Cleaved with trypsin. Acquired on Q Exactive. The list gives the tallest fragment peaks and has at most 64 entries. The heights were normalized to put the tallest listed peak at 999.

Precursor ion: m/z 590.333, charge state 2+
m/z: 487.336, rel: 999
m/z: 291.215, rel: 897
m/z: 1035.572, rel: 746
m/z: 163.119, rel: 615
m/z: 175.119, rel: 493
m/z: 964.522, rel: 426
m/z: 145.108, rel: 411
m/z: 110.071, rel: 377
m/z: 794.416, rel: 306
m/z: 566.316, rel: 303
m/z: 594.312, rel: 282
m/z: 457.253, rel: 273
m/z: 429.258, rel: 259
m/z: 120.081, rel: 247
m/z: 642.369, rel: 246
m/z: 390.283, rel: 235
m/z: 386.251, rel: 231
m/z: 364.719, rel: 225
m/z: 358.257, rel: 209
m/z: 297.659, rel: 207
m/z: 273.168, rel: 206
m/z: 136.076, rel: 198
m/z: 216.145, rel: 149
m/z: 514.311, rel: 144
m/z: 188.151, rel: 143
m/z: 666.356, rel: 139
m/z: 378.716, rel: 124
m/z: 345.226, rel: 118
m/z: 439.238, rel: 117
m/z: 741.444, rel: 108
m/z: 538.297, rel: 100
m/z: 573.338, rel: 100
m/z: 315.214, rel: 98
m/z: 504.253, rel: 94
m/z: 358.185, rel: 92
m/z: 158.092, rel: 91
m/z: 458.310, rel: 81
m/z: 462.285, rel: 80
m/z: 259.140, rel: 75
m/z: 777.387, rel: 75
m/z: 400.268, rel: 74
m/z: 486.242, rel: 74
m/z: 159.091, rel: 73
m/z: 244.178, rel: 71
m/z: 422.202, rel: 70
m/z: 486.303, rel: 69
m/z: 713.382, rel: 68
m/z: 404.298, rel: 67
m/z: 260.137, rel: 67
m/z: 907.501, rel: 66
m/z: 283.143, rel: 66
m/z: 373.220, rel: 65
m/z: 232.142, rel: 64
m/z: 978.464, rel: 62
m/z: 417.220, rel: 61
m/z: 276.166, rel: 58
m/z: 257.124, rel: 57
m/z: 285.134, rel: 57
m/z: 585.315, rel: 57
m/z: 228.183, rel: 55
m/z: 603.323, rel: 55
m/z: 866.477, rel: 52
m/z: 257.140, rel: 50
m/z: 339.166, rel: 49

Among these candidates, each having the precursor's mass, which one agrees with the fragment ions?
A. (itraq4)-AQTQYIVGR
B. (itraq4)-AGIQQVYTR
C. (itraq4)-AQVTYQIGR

B
Totals of matched b and y ions: 4 for A, 13 for B and 5 for C.

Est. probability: 0.99
Marked peaks: imm. Y at 136.076 | tag ion at 145.108 | y1-NH3 at 158.092 | y1 at 175.119 | a1 at 188.151 | b1 at 216.145 | y2-NH3 at 259.140 | b2 at 273.168 | y2 at 276.166 | a3 at 358.257 | b3 at 386.251 | y3-NH3 at 422.202 | b4 at 514.311 | y4 at 538.297 | b5 at 642.369 | y5 at 666.356 | b6 at 741.444 | y6-NH3 at 777.387 | y6 at 794.416 | y7 at 907.501 | y8 at 964.522